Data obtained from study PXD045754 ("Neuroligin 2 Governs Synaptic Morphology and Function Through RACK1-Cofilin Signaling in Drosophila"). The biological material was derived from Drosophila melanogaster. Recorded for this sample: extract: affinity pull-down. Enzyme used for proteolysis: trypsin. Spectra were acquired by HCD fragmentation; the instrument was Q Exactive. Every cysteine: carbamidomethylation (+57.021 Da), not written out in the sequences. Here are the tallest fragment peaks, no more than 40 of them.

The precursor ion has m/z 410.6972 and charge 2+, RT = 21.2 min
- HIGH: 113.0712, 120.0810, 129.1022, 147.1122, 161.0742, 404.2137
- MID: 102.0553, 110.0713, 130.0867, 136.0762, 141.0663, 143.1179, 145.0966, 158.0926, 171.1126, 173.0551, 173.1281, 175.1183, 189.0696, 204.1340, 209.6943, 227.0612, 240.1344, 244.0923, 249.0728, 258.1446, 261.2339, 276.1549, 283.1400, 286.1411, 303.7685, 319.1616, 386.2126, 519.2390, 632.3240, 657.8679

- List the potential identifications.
  GMIDGAEK
Certainty: 0.99
Runners-up: none

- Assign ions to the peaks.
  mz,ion
102.06,E immonium
129.10,y1-H2O
130.09,y1-NH3
147.11,y1
161.07,a2
189.07,b2
244.09,int. DGA
258.14,y2-H2O
276.15,y2
286.14,int. IDG
404.21,y4
519.24,y5
632.32,y6